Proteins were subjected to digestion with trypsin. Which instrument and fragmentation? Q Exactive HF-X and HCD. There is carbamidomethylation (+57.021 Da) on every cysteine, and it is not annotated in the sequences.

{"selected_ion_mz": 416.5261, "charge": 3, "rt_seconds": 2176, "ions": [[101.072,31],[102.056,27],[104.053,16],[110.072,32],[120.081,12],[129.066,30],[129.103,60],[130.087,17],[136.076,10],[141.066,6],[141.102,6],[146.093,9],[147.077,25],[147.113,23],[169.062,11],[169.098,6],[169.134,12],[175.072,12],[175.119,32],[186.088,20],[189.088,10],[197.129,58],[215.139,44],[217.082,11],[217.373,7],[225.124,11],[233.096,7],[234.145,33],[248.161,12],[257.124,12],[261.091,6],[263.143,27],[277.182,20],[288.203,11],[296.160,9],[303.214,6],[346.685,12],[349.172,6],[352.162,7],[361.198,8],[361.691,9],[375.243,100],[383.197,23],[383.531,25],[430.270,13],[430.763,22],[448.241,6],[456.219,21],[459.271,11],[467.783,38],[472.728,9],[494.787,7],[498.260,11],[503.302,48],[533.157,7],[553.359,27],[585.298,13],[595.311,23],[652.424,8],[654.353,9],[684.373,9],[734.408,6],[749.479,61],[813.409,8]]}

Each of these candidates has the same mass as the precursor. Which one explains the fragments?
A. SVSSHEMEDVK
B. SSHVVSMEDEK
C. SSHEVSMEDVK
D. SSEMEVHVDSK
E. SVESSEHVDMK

D fits best. Matched b and y ions stand at 1 for A, 2 for B, 2 for C, 9 for D and 1 for E.

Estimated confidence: firm
Interpreted peaks:
imm. E 102.056
imm. M 104.053
imm. H 110.072
y1-H2O 129.103
y1-NH3 130.087
a2 147.077
y1 147.113
b2 175.072
y2 234.145
y3 349.172
y4 448.241
y8(2+) 472.728
y5 585.298
y6 684.373
y7 813.409